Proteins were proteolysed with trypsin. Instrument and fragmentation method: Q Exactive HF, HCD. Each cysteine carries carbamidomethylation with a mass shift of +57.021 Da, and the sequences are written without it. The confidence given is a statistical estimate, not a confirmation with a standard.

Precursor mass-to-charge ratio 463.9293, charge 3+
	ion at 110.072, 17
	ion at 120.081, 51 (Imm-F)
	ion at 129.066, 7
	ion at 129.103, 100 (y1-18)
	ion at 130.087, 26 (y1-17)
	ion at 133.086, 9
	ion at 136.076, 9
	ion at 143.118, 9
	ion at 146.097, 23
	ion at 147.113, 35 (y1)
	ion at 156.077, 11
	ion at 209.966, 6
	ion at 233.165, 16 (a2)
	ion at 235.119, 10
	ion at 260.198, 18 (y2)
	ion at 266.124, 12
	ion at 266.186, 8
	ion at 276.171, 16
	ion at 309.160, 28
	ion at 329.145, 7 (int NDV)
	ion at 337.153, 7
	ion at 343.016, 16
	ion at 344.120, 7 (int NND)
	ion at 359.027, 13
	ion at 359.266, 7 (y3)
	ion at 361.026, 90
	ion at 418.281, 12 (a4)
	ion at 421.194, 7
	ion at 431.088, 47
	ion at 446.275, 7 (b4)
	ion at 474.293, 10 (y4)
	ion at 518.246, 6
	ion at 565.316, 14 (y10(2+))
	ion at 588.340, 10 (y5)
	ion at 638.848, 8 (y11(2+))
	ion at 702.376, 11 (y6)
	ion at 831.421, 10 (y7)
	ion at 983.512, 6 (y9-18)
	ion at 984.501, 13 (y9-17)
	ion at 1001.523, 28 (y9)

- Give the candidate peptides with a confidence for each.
  LFKGIENNDVIK [high]